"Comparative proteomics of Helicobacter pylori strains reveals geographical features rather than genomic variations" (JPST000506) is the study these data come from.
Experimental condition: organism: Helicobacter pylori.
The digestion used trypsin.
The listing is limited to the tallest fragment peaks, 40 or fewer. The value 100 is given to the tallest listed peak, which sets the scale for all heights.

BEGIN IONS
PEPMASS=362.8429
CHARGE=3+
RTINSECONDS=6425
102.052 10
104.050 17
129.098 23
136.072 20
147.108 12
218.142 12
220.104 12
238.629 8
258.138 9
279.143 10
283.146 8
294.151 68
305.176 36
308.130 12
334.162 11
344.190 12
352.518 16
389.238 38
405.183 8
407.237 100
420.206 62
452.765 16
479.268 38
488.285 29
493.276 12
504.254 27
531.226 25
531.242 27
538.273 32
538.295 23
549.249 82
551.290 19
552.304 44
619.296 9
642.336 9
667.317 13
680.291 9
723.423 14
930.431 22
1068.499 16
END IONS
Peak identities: 104.050 imm M, 294.151 b2, 305.176 y3, 334.162 b5++, 407.237 b3, 420.206 y4, 531.242 y5-H2O, 538.273 b4, 549.249 y5, 667.317 b5, 680.291 y6, 930.431 y8
Likeliest peptide: [Carbamidomethyl]-VHLMEDSAK 0.70; or VH[Carbamidomethyl]LMEDSAK 0.20